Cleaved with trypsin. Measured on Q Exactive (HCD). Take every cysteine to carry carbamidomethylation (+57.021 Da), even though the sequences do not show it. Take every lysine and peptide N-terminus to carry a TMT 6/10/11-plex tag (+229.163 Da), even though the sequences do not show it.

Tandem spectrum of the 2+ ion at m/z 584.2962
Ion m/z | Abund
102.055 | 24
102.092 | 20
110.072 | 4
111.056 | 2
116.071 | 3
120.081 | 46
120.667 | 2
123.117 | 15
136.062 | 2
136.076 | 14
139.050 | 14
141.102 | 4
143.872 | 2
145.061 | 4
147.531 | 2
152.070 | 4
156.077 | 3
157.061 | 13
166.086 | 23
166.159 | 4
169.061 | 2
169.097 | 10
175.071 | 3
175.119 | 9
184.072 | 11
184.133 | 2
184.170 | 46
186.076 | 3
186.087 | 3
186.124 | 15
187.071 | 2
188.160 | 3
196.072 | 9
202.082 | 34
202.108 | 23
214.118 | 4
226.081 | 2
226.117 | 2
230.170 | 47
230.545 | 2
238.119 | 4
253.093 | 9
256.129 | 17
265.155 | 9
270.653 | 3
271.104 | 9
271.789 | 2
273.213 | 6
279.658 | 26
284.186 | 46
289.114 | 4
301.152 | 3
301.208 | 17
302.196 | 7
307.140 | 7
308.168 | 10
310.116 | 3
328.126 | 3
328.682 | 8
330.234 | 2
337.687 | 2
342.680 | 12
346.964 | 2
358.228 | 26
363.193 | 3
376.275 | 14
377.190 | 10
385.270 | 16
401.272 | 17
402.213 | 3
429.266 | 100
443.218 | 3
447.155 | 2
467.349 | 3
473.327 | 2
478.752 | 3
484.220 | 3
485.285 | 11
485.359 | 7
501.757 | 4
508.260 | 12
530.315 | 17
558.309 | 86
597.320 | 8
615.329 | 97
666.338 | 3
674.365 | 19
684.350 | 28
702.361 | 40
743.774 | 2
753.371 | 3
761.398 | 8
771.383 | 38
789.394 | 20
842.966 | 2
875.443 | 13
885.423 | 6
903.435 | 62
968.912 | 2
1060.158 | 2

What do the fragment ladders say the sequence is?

Given a precursor m/z of 584.2962 and a charge of 2+, the neutral mass equals 1166.578 Da.

b ladder, read from the N-terminal end, beginning with a proton (1.007):
b1 301.208: +300.201 = A with the terminal +229.16
b2 358.228: +57.020 = G
b3 429.266: +71.038 = A
b4 558.309: +129.043 = E
b5 615.329: +57.020 = G
b6 702.361: +87.032 = S
b7 789.394: +87.033 = S
b8 903.435: +114.041 = N
Last b ion to whole peptide (MH+, less water): 246.14 = perhaps F + V (order unknown)

The steps fix AGAEGSSN[246.14 Da], where a mass stands for residues that they leave open.

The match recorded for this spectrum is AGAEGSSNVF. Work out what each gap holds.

VF weighs 246.137, for the gap of 246.14.
Total: 1166.577 Da calculated, 1166.578 Da from the precursor.

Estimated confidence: 0.99
Peak labels:
166.086  y1
265.155  y2
301.208  b1
358.228  b2
429.266  b3
558.309  b4
615.329  b5
702.361  b6
789.394  b7
903.435  b8
597.320  b5-H2O
684.350  b6-H2O
771.383  b7-H2O
885.423  b8-H2O
273.213  a1
330.234  a2
401.272  a3
530.315  a4
674.365  a6
761.398  a7
875.443  a8
145.061  internal GS
157.061  internal SS-H2O
169.061  internal EG-H2O
175.071  internal SS
184.072  internal SN-H2O
186.124  internal NV-CO
187.071  internal EG
202.082  internal SN
214.118  internal NV
271.104  internal SSN-H2O
289.114  internal SSN
301.152  internal SNV
102.055  imm. E
120.081  imm. F
230.170  whole tag